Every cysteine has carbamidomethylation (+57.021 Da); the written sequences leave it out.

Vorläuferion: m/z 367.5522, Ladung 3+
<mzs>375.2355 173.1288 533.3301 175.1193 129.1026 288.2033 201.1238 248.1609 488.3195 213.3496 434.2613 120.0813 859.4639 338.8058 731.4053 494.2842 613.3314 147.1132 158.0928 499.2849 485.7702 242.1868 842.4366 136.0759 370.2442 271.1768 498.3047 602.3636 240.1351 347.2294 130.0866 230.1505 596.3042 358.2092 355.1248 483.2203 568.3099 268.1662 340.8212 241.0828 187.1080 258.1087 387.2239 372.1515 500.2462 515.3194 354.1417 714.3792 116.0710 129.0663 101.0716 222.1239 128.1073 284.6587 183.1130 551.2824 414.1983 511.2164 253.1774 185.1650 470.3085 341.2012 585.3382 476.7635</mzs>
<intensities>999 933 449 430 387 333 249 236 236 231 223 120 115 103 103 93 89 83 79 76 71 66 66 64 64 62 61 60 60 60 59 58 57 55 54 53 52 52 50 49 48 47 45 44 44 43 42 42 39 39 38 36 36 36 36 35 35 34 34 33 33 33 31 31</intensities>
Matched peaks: [(175.1193, "y1"), (288.2033, "y2"), (375.2355, "y3"), (488.3195, "y4"), (602.3636, "y5"), (731.4053, "y6"), (859.4639, "y7"), (494.2842, "y8++"), (242.1868, "b2"), (370.2442, "b3"), (499.2849, "b4"), (613.3314, "b5"), (158.0928, "y1-NH3"), (271.1768, "y2-NH3"), (358.2092, "y3-NH3"), (470.3085, "y4-H2O"), (585.3382, "y5-NH3"), (714.3792, "y6-NH3"), (842.4366, "y7-NH3"), (485.7702, "y8-NH3++"), (596.3042, "b5-NH3"), (173.1288, "internal-LS-CO"), (183.1130, "internal-LS-H2O"), (201.1238, "internal-LS"), (258.1087, "internal-QE"), (354.1417, "internal-QEN-H2O"), (372.1515, "internal-QEN"), (500.2462, "internal-KQEN"), (101.0716, "imm. Q")]
Peptide call: LKQENLSLR
Match confidence: 99%
Elemental formula: C47H85N15O15; Monoisotopic mass: 1099.6350 Da; Share of listed intensity explained: 60%; Bond coverage: 8 of 8; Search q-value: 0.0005; From protein: Sterol regulatory element-binding protein 1 (SREBF1, P36956); Observed mass: 1099.635 Da

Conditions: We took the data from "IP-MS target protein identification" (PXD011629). Sample details: material: SDS-PAGE gel band of immunoprecipitate; treatment: immunoprecipitation with monoclonal antibody; extract: antibody pull-down, in-gel digest. Protease for the digest: trypsin. Note that fragmentation was by HCD.